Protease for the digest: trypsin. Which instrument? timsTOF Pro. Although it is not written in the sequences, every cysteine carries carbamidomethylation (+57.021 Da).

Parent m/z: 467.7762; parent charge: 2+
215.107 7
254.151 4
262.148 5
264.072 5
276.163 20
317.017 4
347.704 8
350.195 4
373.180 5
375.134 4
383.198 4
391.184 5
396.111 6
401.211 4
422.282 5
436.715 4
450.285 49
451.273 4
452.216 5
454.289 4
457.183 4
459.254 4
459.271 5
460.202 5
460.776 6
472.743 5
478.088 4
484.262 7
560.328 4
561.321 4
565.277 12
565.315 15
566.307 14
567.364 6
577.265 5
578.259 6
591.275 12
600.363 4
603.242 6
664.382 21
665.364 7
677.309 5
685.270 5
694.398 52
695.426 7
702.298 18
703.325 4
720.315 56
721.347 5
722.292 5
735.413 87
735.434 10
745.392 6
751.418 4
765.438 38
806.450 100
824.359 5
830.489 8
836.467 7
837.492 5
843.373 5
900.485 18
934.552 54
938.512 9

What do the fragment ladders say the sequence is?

Precursor at m/z 467.7762 and 2+, hence neutral mass 933.538 Da.

The y ladder begins at 19.018 (water plus a proton) and is read from the C-terminus:
y ion 450.285: +431.267 = a gap (residues unknown)
y ion 565.315: +115.030 = D
y ion 664.382: +99.067 = V
y ion 735.413: +71.031 = A
y ion 806.450: +71.037 = A
Step from the last y ion to MH+: 128.10 = K

These steps get as far as KAAVD[gap 431.267], leaving the gaps open.

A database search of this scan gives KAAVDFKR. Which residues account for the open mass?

Gap 431.267 -> FKR (431.264)
Calculated mass 933.540 Da; observed 933.538 Da.

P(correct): 0.98
Peak identities:
806.45	y7
735.41	y6
934.55	parent
450.29	y3
664.38	y5
565.32	y4
459.27	parent-NH3++
254.15	b3-NH3